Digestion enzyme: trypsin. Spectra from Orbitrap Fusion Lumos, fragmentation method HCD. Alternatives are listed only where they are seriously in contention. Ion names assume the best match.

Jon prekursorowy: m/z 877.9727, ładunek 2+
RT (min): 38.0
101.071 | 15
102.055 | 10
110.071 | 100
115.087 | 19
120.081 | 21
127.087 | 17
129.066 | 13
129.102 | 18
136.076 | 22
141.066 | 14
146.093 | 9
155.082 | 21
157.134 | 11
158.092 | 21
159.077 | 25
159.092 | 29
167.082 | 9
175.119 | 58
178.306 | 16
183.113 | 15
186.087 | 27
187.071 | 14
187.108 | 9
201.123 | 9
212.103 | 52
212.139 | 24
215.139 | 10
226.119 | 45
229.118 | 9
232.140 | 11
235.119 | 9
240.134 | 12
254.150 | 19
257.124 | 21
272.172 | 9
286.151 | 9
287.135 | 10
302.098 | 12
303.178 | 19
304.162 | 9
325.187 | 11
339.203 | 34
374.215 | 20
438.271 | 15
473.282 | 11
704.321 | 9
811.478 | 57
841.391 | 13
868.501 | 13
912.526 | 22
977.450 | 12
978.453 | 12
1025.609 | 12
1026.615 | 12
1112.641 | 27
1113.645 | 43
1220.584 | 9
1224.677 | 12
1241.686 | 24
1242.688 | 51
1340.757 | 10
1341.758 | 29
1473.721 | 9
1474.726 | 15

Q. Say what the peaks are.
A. imm(Q) = 101.071; imm(E) = 102.055; b2-H2O = 141.066; y1-NH3 = 158.092; b2 = 159.077; y1 = 175.119; b3-H2O = 212.103; y2 = 232.140; internal AGQ = 257.124; y3-NH3 = 286.151; b4 = 287.135; y3 = 303.178; internal PQL = 339.203; y4 = 374.215; internal PQLV = 438.271; y5 = 473.282; y8 = 811.478; y9 = 912.526; y10 = 1025.609; y10 iso1 = 1026.615; y11 = 1112.641; y12 = 1241.686; y13 = 1340.757

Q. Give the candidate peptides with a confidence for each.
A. {"ASAGQVESLTPQLVAAGR": "very high"}

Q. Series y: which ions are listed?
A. y1, y2, y3, y4, y5, y8, y9, y10, y11, y12 and y13.

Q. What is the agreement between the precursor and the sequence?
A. Theory gives m/z 877.9734; the error is then -0.8 ppm.

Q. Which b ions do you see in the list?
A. b2 and b4.